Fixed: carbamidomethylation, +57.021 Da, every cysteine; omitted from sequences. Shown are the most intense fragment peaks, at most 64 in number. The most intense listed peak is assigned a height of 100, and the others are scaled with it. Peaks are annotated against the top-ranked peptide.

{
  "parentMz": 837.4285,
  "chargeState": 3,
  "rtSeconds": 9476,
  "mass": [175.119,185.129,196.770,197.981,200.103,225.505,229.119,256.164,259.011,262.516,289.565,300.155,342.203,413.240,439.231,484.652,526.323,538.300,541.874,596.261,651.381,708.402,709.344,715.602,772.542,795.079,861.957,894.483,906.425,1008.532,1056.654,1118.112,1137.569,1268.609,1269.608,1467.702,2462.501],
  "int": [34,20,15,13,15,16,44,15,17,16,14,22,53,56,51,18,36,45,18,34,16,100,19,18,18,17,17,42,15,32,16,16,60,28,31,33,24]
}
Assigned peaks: y1 at 175.119; y3 at 439.231; y4 at 538.300; y5 at 651.381; y6 at 708.402; y7 at 894.483; y8 at 1008.532; y9 at 1137.569; y10 at 1268.609; y13 at 1467.702; b2 at 229.119; b3 at 342.203; b5 at 526.323; internal IA at 185.129; internal AAG at 200.103; internal AIA at 256.164; internal IAD at 300.155; internal DLIA at 413.240; y10 13C at 1269.608
Peptide call: IDLIAIADFAAGAMENWGLVTYR
Chance of being right: 98%
Modified residues: none
Chemical formula: C115H176N28O33S
Monoisotopic mass: 2509.2675 Da
Precursor mass error: -1.5 ppm
Bond coverage: 13 of 22
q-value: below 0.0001
Source protein: Aminopeptidase (npepps, A0A8C4HM82)
Position in protein: 312-334
Species: Dicentrarchus labrax
Order taken from the database: I1-D2, I4-A5, I6-A10, A11-A13, T21-Y22

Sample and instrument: Source species: Dicentrarchus labrax. Sample conditions: material: liver; time: 85 days of feeding. Enzyme used for proteolysis: trypsin. Recorded on Q Exactive.